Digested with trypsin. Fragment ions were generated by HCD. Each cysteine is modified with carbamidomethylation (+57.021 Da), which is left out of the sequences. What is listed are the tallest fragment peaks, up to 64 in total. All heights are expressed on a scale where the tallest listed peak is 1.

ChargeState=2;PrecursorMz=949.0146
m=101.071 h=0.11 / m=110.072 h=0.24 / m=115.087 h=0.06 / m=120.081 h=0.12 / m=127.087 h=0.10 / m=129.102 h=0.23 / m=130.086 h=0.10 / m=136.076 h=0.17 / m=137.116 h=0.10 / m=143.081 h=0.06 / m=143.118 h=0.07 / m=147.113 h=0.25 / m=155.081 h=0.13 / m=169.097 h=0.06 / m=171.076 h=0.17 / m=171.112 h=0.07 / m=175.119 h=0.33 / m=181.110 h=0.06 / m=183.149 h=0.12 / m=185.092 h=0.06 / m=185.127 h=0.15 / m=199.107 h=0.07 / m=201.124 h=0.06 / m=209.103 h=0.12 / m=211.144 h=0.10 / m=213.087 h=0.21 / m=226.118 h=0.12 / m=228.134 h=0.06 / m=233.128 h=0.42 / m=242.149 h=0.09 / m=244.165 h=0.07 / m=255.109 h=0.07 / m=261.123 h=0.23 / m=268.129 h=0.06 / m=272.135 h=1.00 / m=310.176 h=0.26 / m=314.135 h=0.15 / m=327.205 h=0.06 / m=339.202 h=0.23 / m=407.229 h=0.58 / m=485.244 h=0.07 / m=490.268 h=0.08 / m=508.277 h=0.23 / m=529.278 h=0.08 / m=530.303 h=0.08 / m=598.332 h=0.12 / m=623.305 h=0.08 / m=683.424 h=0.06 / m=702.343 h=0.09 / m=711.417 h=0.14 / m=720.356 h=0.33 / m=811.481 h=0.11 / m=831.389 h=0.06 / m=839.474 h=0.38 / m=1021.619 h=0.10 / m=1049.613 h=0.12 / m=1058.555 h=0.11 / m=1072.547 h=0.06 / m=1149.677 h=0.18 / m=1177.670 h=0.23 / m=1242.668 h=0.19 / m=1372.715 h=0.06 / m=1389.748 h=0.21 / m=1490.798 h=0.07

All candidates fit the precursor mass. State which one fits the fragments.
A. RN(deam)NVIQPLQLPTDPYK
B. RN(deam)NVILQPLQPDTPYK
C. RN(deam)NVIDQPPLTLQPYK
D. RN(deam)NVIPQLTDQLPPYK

B, RN(deam)NVILQPLQPDTPYK.

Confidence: confident, 98%
Fragment assignments:
101.071  immonium Q
129.102  y(1)-H2O
130.086  y(1)-NH3
136.076  immonium Y
147.113  y(1)
171.112  internal TP-CO
183.149  internal PL-CO
185.092  internal PD-CO
199.107  internal TP
211.144  internal PL
213.087  internal PD
226.118  internal QP
233.128  internal PY-CO
242.149  internal LQ
255.109  b(2)-NH3
261.123  internal PY
272.135  b(2)
310.176  y(2)
314.135  internal PDT
327.205  internal NVI
339.202  internal LQP
407.229  y(3)
485.244  b(4)
490.268  y(4)-H2O
508.277  y(4)
598.332  b(5)
623.305  y(5)
683.424  a(6)
702.343  y(6)-H2O
711.417  b(6)
720.356  y(6)
811.481  a(7)
831.389  y(7)-NH3
839.474  b(7)
1021.619  a(9)
1049.613  b(9)
1058.555  y(9)
1149.677  a(10)
1177.670  b(10)
1372.715  b(12)-NH3
1389.748  b(12)
1490.798  b(13)